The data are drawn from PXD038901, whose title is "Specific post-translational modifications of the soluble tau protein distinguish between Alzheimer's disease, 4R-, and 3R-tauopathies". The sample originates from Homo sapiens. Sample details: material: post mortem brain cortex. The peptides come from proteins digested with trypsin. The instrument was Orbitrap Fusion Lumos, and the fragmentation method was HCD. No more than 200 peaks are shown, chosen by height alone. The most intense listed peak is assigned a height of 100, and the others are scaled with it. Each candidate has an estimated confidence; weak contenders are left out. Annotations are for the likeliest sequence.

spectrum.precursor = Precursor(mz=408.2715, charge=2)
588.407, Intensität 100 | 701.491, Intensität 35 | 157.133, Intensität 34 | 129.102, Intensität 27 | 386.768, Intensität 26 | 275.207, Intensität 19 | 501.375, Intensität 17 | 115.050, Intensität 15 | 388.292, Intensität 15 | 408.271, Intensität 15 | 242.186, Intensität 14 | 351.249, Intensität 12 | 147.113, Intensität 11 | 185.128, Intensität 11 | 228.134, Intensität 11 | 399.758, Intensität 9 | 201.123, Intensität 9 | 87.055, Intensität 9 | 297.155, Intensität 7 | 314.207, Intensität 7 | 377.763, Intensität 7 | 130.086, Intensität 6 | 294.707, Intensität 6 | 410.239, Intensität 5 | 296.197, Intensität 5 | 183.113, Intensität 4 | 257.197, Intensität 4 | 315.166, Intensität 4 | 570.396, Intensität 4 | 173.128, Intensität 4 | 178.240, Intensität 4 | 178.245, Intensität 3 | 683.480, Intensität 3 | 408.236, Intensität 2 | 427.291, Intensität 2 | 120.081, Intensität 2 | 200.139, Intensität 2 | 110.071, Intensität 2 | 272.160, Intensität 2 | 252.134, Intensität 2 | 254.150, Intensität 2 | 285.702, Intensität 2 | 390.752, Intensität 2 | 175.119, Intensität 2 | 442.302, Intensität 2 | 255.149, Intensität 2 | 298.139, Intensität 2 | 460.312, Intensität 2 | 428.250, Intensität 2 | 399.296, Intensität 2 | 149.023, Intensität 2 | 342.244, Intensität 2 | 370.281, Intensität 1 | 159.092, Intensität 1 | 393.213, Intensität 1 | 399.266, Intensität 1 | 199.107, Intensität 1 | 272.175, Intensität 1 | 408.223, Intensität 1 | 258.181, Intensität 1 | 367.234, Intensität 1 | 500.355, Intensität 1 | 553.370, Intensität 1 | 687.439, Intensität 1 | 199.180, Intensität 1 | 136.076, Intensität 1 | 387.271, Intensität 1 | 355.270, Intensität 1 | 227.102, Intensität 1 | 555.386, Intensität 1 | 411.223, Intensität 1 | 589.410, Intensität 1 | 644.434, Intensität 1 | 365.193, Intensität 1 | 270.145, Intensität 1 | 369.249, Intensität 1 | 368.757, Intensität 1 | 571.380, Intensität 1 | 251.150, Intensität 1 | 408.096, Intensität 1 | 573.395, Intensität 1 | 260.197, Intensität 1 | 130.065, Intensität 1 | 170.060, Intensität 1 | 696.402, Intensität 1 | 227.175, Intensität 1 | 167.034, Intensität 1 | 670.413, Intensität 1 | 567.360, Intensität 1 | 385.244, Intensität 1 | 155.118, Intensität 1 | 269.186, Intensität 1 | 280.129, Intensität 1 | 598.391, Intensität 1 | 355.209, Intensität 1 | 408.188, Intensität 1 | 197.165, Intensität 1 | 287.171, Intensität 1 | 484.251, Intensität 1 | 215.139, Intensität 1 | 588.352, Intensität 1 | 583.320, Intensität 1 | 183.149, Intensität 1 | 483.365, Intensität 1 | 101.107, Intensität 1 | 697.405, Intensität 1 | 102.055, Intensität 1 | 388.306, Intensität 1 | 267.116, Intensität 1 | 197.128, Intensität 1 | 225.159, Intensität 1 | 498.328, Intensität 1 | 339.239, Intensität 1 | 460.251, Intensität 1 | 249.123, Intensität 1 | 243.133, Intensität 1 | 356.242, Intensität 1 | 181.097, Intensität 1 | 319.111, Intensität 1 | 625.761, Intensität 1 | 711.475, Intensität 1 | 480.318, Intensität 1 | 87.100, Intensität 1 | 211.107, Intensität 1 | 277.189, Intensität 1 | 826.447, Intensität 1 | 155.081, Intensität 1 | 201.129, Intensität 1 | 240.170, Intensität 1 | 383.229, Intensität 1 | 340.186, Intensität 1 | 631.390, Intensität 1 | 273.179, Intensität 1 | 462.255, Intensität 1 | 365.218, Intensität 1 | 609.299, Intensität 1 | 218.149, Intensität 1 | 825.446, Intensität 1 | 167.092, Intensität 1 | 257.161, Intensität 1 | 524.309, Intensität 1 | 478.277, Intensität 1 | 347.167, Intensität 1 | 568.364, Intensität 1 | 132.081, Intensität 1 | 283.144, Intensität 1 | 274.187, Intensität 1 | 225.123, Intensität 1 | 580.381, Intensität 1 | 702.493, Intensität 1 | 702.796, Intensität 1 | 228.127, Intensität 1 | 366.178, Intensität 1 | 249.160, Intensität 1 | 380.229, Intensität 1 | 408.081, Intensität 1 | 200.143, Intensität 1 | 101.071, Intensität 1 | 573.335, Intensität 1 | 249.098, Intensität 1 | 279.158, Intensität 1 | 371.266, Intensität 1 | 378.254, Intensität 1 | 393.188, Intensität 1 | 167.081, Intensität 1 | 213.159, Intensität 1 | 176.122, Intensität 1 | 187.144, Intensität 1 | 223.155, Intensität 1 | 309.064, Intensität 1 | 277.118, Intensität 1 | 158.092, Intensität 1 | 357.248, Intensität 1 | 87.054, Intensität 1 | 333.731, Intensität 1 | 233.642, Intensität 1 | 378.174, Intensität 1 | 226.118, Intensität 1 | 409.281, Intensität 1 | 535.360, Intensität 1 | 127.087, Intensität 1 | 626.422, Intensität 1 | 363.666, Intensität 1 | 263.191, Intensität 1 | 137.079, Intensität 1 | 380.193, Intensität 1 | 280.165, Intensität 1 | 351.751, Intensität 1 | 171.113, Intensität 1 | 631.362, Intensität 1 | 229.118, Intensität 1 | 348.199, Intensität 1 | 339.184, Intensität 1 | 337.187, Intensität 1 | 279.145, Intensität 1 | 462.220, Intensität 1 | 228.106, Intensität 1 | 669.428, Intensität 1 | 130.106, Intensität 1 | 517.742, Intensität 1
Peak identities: [(87.055, "a1"), (101.107, "immonium K"), (115.050, "b1"), (129.102, "y1-H2O"), (130.086, "y1-NH3"), (130.106, "y1-H2O isotope"), (147.113, "y1"), (173.128, "internal-LS-CO"), (183.113, "internal-LS-H2O"), (199.180, "internal-LL-CO"), (200.139, "a2"), (201.123, "internal-LS"), (227.175, "internal-LL"), (228.134, "b2"), (242.186, "internal-LK"), (257.197, "y2-H2O"), (258.181, "y2-NH3"), (275.207, "y2"), (285.702, "y5-H2O++"), (287.171, "a3"), (294.707, "y5++"), (296.197, "internal-LSL-H2O"), (297.155, "b3-H2O"), (314.207, "internal-LSL"), (315.166, "b3"), (342.244, "y6-H2O++"), (351.249, "y6++"), (351.751, "y6++ isotope"), (355.270, "internal-LLK"), (370.281, "y3-H2O"), (371.266, "y3-NH3"), (388.292, "y3"), (399.266, "precursor-H2O++"), (399.758, "precursor-NH3++"), (408.271, "precursor++"), (410.239, "b4-H2O"), (427.291, "internal-LSLL"), (428.250, "b4"), (442.302, "internal-SLLK"), (483.365, "y4-H2O"), (501.375, "y4"), (570.396, "y5-H2O"), (571.380, "y5-NH3"), (588.407, "y5"), (589.410, "y5 isotope"), (669.428, "b6"), (683.480, "y6-H2O"), (701.491, "y6"), (702.493, "y6 isotope")]
Assignment: [+43.0058]-ALSLLKK, 75%; alternatively NLSLIKK, 5%
Measured neutral mass: 814.528 Da